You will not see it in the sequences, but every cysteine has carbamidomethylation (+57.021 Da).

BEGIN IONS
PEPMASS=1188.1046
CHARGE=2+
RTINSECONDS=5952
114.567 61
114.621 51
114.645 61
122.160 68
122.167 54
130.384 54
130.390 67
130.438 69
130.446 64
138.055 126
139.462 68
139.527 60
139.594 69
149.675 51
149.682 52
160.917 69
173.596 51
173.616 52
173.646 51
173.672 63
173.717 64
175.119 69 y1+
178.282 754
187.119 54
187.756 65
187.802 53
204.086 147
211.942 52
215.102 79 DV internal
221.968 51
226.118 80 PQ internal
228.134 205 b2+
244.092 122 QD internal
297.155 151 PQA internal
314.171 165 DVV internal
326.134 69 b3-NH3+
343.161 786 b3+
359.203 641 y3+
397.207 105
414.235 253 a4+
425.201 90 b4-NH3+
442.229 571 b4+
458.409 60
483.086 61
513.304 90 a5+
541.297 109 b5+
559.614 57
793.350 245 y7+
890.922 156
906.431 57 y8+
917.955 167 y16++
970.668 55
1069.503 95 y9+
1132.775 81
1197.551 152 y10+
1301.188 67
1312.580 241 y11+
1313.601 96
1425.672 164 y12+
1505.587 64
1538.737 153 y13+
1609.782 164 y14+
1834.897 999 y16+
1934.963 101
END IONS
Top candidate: VQDVVPQALLDQYLSMTDPSR - 99%
Mass error: +4.5 ppm
Intensity explained: 63%
Cleavages seen: 14 of 20
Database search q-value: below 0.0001
Protein: Serine/threonine-protein phosphatase 4 regulatory subunit 1 (PPP4R1, Q8TF05)
Protein's organism: Homo sapiens
Observed mass: 2374.195 Da
Order not shown by the fragments: V1-Q2, P6-Q7, S15-D18, P19-S20

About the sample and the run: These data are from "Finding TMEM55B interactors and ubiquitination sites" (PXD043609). Organism(s): Homo sapiens. The sample: strain: U2OS; material: cells; genotype: overexpression of TMEM55B-GFP; extract: GFP immunoprecipitation, gel bands. Digest: trypsin. Acquired on Orbitrap Fusion Lumos with HCD.